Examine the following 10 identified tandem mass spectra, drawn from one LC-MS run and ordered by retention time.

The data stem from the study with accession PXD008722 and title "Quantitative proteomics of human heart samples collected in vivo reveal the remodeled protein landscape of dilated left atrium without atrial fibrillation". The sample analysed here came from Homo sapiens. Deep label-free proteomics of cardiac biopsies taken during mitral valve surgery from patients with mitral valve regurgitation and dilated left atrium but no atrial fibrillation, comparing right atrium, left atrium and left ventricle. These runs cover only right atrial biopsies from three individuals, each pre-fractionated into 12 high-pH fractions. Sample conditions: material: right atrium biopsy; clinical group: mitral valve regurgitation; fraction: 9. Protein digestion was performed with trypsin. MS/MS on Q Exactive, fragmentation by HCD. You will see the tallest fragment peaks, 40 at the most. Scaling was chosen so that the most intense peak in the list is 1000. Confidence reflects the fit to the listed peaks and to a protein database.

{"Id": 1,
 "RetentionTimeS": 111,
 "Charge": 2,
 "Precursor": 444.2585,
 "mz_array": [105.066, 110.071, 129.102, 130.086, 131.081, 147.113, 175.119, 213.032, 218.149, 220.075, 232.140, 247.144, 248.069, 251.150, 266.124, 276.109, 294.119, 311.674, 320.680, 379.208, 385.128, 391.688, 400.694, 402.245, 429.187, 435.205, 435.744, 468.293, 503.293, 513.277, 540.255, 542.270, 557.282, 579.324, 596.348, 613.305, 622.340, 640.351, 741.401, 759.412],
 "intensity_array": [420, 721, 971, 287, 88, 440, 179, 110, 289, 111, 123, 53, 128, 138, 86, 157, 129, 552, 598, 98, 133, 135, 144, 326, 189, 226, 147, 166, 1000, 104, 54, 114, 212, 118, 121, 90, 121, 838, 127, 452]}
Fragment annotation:
  147.113 y1+ +K
  218.149 y2+ +A
  468.293 y4+ +HL
  596.348 y5+ +Q
  759.412 y6+ +Y
  557.282 b4+
  741.401 b6+ +LA
  129.102 y1-H2O+
  130.086 y1-NH3+
  579.324 y5-NH3+
  540.255 b4-NH3+
  435.744 parent-NH3++
  379.208 int QHL
  429.187 int YQH
  542.270 int YQHL
  110.071 Imm-H
Possible identities: {"KYQHLAK": "confident, 99%"}

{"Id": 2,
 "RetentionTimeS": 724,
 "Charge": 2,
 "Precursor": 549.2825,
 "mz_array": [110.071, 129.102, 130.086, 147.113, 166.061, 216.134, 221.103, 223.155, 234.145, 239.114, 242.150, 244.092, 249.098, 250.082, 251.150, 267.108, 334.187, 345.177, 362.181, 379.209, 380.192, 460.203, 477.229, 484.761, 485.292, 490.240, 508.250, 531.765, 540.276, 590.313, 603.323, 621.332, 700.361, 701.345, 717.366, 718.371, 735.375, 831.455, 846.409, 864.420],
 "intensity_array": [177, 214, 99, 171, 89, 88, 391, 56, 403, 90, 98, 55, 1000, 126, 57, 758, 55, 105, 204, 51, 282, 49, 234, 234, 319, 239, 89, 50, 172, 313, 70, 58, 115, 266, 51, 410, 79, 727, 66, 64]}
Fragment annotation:
  147.113 y1+ +K
  234.145 y2+ +S
  477.229 y4+ +NE
  590.313 y5+ +L
  718.371 y6+ +Q
  831.455 y7+ +I
  484.761 y8++ +H
  267.108 b2+ +EH
  380.192 b3+ +I
  508.250 b4+ +Q
  621.332 b5+ +L
  735.375 b6+ +N
  864.420 b7+ +E
  129.102 y1-H2O+
  130.086 y1-NH3+
  216.134 y2-H2O+
  345.177 y3-H2O+
  460.203 y4-NH3+
  700.361 y6-H2O+
  701.345 y6-NH3+
  249.098 b2-H2O+
  362.181 b3-H2O+
  490.240 b4-H2O+
  603.323 b5-H2O+
  717.366 b6-H2O+
  846.409 b7-H2O+
  239.114 a2+
  540.276 parent-H2O++
  223.155 int HI-CO
  242.150 int IQ
  244.092 int NE
  251.150 int HI
  379.209 int HIQ
  110.071 Imm-H
Possible identities: {"EHIQLNESK": "confident, 99%"}

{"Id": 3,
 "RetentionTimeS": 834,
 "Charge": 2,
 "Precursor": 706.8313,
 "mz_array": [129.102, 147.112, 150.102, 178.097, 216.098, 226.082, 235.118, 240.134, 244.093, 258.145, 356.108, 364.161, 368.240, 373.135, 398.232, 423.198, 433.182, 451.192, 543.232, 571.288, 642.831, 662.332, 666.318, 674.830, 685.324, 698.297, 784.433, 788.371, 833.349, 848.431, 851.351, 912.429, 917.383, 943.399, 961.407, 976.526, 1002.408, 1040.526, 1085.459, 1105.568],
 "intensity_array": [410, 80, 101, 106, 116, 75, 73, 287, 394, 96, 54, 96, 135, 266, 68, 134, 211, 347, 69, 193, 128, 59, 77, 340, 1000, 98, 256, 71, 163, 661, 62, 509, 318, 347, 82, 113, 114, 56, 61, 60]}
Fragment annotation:
  147.112 y1+ +K
  912.429 y7+
  1040.526 y8+ +K
  244.093 b2+ +NE
  373.135 b3+ +E
  129.102 y1-H2O+
  848.431 y7-CH4SO+
  976.526 y8-CH4SO+
  1105.568 y9-CH4SO+
  226.082 b2-H2O+
  356.108 b3-NH3+
  216.098 a2+
  674.830 parent-CH4SO++
Possible identities: {"NEEKPVQM[Oxidation]M[Oxidation]FK": "fairly confident, 90%"}

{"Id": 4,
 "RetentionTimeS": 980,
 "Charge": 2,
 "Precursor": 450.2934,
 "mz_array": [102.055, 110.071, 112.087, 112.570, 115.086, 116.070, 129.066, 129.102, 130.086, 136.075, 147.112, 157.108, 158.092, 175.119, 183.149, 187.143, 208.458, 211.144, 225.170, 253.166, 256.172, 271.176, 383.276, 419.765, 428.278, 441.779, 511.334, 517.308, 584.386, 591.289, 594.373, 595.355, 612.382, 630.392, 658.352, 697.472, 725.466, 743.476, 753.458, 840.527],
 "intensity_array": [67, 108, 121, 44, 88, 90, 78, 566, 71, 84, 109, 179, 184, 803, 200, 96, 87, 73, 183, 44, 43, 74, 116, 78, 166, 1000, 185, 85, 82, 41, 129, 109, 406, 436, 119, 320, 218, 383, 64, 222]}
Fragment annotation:
  175.119 y1+ +R
  517.308 y4+ +QTI
  630.392 y5+ +L
  743.476 y6+ +I
  383.276 b3+ +RIL
  511.334 b4+ +Q
  256.172 b4++
  612.382 b5+ +T
  725.466 b6+ +I
  157.108 y1-H2O+
  158.092 y1-NH3+
  271.176 y2-NH3+
  253.166 b2-NH3+
  594.373 b5-H2O+
  595.355 b5-NH3+
  584.386 a5+
  697.472 a6+
  441.779 parent-NH3++
  112.087 Imm-R-NH3
Possible identities: {"RILQTIR": "confident, 99%"}

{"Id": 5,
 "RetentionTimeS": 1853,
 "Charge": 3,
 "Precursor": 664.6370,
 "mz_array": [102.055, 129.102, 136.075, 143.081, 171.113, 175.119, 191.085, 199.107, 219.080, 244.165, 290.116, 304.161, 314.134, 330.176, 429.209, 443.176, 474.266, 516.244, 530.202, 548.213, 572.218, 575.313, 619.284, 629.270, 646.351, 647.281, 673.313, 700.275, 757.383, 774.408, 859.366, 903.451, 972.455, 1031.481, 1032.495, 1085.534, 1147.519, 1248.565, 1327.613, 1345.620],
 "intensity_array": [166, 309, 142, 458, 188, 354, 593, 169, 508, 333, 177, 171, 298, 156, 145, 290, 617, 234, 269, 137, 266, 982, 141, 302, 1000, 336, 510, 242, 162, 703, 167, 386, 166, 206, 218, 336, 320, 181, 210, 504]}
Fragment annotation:
  175.119 y1+ +R
  304.161 y2+ +E
  474.266 y4+ +GL
  575.313 y5+ +T
  646.351 y6+ +A
  774.408 y7+ +Q
  903.451 y8+ +E
  1032.495 y9+ +E
  1147.519 y10+ +D
  1248.565 y11+ +T
  1345.620 y12+ +P
  673.313 y12++
  219.080 b2+ +SM
  290.116 b3+ +A
  548.213 b7+
  647.281 b8+ +V
  757.383 y7-NH3+
  1327.613 y12-H2O+
  530.202 b7-H2O+
  629.270 b8-H2O+
  191.085 a2+
  619.284 a8+
  171.113 int GL
  199.107 int PT
  314.134 int PTD
  443.176 int PTDE
  572.218 int PTDEE
  700.275 int PTDEEQ
  102.055 Imm-E
Possible identities: {"SMASGGGVPTDEEQATGLER": "confident, 99%"}

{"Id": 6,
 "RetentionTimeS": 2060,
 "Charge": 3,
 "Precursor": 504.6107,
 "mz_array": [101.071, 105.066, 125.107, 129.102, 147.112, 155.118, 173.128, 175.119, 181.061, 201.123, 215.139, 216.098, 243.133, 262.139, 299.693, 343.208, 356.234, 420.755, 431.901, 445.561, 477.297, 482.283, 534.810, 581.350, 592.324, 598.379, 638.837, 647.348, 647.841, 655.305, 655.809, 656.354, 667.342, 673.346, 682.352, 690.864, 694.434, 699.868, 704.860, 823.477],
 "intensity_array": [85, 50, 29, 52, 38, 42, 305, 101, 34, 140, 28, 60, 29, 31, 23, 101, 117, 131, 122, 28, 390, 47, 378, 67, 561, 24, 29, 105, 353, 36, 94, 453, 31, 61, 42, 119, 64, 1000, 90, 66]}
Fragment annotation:
  175.119 y1+ +R
  343.208 y3+ +PA
  598.379 y5+ +VR
  299.693 y5++
  356.234 y6++ +I
  420.755 y7++ +E
  477.297 y8++ +L
  534.810 y9++ +D
  592.324 y10++ +D
  656.354 y11++ +Q
  699.868 y12++ +S
  201.123 b2+ +LS
  482.283 y4-NH3+
  581.350 y5-NH3+
  694.434 y6-NH3+
  823.477 y7-NH3+
  647.348 y11-H2O++
  647.841 y11-NH3++
  690.864 y12-H2O++
  173.128 a2+
  215.139 int LE-CO
  216.098 int SQ
  243.133 int LE
  101.071 Imm-Q
Possible identities: {"LSQDDLEIVRPAR": "confident, 99%"}

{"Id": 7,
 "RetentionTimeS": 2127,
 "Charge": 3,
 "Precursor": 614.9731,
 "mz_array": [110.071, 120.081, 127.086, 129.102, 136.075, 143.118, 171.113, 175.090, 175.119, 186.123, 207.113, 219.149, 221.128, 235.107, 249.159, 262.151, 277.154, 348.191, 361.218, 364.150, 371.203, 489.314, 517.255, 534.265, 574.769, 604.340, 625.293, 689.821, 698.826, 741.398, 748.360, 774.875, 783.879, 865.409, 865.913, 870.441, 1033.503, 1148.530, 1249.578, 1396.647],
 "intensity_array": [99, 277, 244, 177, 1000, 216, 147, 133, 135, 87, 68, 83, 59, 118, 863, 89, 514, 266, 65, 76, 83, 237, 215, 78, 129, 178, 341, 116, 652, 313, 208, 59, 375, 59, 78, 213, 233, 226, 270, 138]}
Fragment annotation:
  175.119 y1+ +R
  262.151 y2+ +S
  361.218 y3+ +V
  489.314 y4+ +K
  604.340 y5+ +D
  741.398 y6+ +H
  371.203 y6++
  870.441 y7+ +E
  1033.503 y8+ +Y
  517.255 y8++
  1148.530 y9+ +D
  574.769 y9++
  1249.578 y10+ +T
  625.293 y10++
  1396.647 y11+ +F
  698.826 y11++
  748.360 y12++ +V
  783.879 y13++ +A
  865.409 y14++ +Y
  277.154 b2+ +LY
  348.191 b3+ +A
  689.821 y11-H2O++
  774.875 y13-H2O++
  249.159 a2+
  143.118 int AV-CO
  171.113 int AV
  207.113 int YA-CO
  235.107 int YA
  364.150 int FTD
  110.071 Imm-H
  120.081 Imm-F
  136.075 Imm-Y
  865.913 y14++ isotope
Possible identities: {"LYAVFTDYEHDKVSR": "confident, 99%"}

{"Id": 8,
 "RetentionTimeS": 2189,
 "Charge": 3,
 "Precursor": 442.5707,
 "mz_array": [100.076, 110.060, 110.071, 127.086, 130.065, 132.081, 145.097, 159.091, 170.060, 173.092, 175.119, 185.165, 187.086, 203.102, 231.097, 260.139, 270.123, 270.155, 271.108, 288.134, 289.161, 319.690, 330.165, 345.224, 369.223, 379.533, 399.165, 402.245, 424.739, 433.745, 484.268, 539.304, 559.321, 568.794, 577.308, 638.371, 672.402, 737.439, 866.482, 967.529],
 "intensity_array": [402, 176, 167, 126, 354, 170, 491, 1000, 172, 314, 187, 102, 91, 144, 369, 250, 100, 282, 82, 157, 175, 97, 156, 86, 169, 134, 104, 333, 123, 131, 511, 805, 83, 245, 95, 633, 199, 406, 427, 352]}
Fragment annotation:
  175.119 y1+ +R
  289.161 y2+ +N
  402.245 y3+ +I
  539.304 y4+ +H
  270.155 y4++
  638.371 y5+ +V
  319.690 y5++
  737.439 y6+ +V
  369.223 y6++
  866.482 y7+ +E
  433.745 y7++
  967.529 y8+ +T
  484.268 y8++
  577.308 y9++ +W
  173.092 b2+ +AT
  424.739 y7-H2O++
  568.794 y9-NH3++
  145.097 a2+
  203.102 int TE-CO
  231.097 int TE
  260.139 int TW-CO
  270.123 int TW-H2O
  288.134 int TW
  330.165 int TEV
  110.071 Imm-H
  159.091 Imm-W
Possible identities: {"ATWTEVVHINR": "confident, 99%"}

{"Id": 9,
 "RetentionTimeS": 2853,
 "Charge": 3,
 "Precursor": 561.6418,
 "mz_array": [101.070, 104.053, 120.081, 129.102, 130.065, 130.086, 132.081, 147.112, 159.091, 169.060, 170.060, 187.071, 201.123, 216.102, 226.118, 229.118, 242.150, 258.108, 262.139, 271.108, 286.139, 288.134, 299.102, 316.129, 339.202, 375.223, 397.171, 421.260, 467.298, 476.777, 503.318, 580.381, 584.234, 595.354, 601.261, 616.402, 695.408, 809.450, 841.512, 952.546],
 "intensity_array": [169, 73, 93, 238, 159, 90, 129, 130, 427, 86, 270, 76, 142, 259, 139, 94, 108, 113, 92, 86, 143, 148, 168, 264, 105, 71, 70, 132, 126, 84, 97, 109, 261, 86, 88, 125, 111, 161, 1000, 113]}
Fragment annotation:
  147.112 y1+ +K
  262.139 y2+ +D
  375.223 y3+ +I
  503.318 y4+ +K
  616.402 y5+ +L
  841.512 y7+ +PQ
  421.260 y7++
  316.129 b2+ +WE
  601.261 b5+ +VAD
  129.102 y1-H2O+
  130.086 y1-NH3+
  952.546 y8-NH3+
  476.777 y8-NH3++
  288.134 a2+
  187.071 int AD
  201.123 int EV-CO
  226.118 int QP
  229.118 int EV
  242.150 int LQ
  286.139 int VAD
  339.202 int LQP
  467.298 int PQLK
  580.381 int PQLKI
  695.408 int PQLKID
  101.070 Imm-Q
  159.091 Imm-W
Possible identities: {"WEVADLQPQLKIDK": "confident, 99%"}

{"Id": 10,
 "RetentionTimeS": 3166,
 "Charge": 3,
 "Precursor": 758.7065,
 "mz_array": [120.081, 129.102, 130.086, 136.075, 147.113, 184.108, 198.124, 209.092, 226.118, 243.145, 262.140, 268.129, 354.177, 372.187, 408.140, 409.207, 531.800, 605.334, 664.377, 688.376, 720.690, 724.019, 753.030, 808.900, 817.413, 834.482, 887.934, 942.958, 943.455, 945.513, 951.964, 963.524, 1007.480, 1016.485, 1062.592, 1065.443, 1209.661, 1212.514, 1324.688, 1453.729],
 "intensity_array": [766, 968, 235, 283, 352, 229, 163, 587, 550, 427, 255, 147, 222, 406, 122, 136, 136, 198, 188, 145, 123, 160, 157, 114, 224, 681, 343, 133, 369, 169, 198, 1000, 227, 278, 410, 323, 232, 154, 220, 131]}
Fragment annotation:
  147.113 y1+ +K
  262.140 y2+ +D
  409.207 y3+ +F
  664.377 y5+ +RV
  834.482 y7+ +GL
  963.524 y8+ +E
  1062.592 y9+ +V
  531.800 y9++
  1209.661 y10+ +F
  605.334 y10++
  1324.688 y11+ +D
  1453.729 y12+ +E
  808.900 y13++ +Y
  887.934 y15++ +GT
  951.964 y16++ +Q
  1016.485 y17++ +E
  720.690 y18+++ +K
  243.145 b2+ +NK
  372.187 b3+ +E
  1065.443 b9+
  1212.514 b10+ +F
  129.102 y1-H2O+
  130.086 y1-NH3+
  945.513 y8-H2O+
  942.958 y16-H2O++
  943.455 y16-NH3++
  1007.480 y17-H2O++
  226.118 b2-NH3+
  354.177 b3-H2O+
  753.030 parent-NH3+++
  408.140 int YED
  120.081 Imm-F
  136.075 Imm-Y
Possible identities: {"NKEQGTYEDFVEGLRVFDK": "confident, 99%"}